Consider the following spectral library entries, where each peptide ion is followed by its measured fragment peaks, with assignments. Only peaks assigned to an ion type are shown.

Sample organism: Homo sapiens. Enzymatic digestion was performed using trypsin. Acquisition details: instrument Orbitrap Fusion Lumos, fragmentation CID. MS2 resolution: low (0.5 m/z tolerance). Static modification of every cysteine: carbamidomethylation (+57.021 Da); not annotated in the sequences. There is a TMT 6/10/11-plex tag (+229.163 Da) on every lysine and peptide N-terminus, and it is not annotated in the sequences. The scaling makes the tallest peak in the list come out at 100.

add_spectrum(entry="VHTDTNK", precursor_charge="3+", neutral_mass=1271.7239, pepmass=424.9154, mass_to_charge=[706.51, 592.27, 591.39, 491.37, 490.39, 466.35, 418.99, 404.24, 392.23, 376.30, 341.72, 329.19, 284.19, 233.70], h=[4.1, 1.1, 13.9, 1.0, 10.3, 11.6, 100.0, 4.8, 6.3, 7.8, 27.5, 2.3, 4.5, 3.9], assignment=["y4", "y3 iso1", "y3", "y2 iso1", "y2", "b2", "precursor-H2O³⁺", "y5²⁺", "b5²⁺", "y1", "b4²⁺", "b1", "b3²⁺", "b2²⁺"])
Assignment confidence: confident, 98%

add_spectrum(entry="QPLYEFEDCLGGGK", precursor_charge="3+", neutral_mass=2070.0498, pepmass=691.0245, mass_to_charge=[1007.67, 860.53, 857.52, 848.48, 820.52, 819.89, 791.49, 762.88, 731.56, 706.53, 643.47, 626.59, 547.40, 491.37, 490.37, 433.37, 376.33, 358.27], h=[8.0, 15.5, 10.9, 23.4, 10.7, 25.9, 53.9, 28.0, 20.9, 34.2, 17.8, 36.6, 100.0, 6.9, 56.6, 28.4, 23.3, 13.3], assignment=["b6", "b5", "y13²⁺", "b13²⁺ or y13-H2O²⁺", "y6", "b12²⁺", "b11²⁺", "b10²⁺", "b4", "b9²⁺", "y5-NH3", "b8²⁺", "y4", "y3 iso1", "y3", "y2", "y1", "b1"])
Assignment confidence: confident, 99%